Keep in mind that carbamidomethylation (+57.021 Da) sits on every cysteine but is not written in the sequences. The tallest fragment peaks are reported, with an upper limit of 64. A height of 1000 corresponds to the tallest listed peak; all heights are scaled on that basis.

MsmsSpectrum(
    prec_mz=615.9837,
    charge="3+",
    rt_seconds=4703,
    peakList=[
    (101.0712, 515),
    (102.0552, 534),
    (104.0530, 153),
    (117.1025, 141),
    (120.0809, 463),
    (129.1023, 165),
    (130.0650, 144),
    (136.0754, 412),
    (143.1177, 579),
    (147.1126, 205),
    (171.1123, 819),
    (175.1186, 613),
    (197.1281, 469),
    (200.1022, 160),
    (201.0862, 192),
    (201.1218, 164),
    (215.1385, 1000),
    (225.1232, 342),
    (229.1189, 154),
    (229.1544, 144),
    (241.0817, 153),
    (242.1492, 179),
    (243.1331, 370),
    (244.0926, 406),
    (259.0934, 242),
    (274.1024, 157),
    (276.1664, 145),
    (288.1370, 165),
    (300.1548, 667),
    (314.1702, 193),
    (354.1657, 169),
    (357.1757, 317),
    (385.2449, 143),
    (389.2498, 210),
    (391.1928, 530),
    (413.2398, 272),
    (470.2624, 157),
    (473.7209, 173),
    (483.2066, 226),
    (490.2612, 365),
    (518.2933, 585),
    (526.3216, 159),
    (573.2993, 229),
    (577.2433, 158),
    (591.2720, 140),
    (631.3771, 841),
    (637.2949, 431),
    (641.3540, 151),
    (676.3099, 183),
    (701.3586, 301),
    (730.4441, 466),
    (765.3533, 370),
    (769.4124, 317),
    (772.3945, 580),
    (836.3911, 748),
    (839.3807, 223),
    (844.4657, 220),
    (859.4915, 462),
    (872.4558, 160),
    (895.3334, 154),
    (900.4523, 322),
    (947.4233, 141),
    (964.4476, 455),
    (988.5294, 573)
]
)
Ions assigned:
m/z 175.1186: y1
m/z 391.1928: y3
m/z 490.2612: y4
m/z 637.2949: y5
m/z 765.3533: y6
m/z 836.3911: y7
m/z 964.4476: y8
m/z 171.1123: b2
m/z 300.1548: b3
m/z 413.2398: b4
m/z 526.3216: b5
m/z 641.3540: b6
m/z 769.4124: b7
m/z 573.2993: y5-CH4SO
m/z 701.3586: y6-CH4SO
m/z 772.3945: y7-CH4SO
m/z 900.4523: y8-CH4SO
m/z 947.4233: y8-NH3
m/z 473.7209: y8-H2O(2+)
m/z 143.1177: a2
m/z 385.2449: a4
m/z 314.1702: internal AEI
m/z 357.1757: internal LDQ
m/z 470.2624: internal ILDQ
m/z 101.0712: Imm-Q
m/z 102.0552: Imm-E
m/z 104.0530: Imm-M
Suggested sequence: VAEILDQLQAQM[Oxidation]VSER - 0.99
Formula: C77H132N22O28S
Theoretical neutral mass: 1844.9302 Da
Precursor mass error: -0.5 ppm
Backbone bonds with an ion: 13 of 15
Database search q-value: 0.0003
Protein: SH3 domain-containing protein (Mp_7g18190, A0AAF6C106)
Organism: Marchantia polymorpha
Observed mass: 1844.929 Da

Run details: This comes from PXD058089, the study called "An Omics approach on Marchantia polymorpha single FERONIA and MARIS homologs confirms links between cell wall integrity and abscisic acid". The sample is from Marchantia polymorpha. Recorded for this sample: run type: fraction series; material: thallus with rhizoids; pooled conditions: Tak-1, Tak-2, Mpfer-1, Mpmri-1; extract: strong cation exchange fractionation; fraction: SCX fraction 5. Enzymatic digestion was performed using trypsin. MS2 spectra: HCD, acquired on Q Exactive Plus.